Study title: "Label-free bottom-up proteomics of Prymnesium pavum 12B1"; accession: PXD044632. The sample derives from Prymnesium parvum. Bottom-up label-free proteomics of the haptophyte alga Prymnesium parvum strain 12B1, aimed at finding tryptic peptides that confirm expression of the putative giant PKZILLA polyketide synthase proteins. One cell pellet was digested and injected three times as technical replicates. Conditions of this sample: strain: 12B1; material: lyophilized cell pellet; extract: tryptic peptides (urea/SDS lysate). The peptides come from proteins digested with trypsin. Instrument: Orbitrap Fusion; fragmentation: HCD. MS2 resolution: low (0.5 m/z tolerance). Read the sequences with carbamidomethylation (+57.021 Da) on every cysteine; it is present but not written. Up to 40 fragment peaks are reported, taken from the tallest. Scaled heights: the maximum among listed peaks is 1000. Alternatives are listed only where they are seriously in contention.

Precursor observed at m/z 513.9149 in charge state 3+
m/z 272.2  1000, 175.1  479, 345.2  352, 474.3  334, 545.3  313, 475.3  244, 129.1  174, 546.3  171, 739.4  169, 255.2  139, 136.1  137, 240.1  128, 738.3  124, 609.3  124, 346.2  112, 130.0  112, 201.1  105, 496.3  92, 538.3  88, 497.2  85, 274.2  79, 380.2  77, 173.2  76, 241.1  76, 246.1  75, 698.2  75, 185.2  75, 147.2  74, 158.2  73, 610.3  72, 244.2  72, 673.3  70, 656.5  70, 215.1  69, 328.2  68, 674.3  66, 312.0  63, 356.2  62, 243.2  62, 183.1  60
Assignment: LEHSAAEEQAEAVR, 99%
Elemental formula: C63H102N20O25 | Calculated monoisotopic mass: 1538.7325 Da | Explained intensity: 38% | Bond coverage: 11 of 13 | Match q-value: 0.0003 | From protein: Parahox neighbor (AB1Y20_014783, A0AB34IBV9) | Taxon: Prymnesium parvum | Precursor neutral mass: 1538.723 Da | Order not shown by the fragments: L1-E2, S4-A5
Explained peaks: y3 2+ = 173.2, y1 = 175.1, a2 = 215.1, b2 = 243.2, y2 = 274.2, y3 = 345.2, b3 = 380.2, y4 = 474.3, b5 = 538.3, y5 = 545.3, b6 = 609.3, y6 = 673.3, b7 = 738.3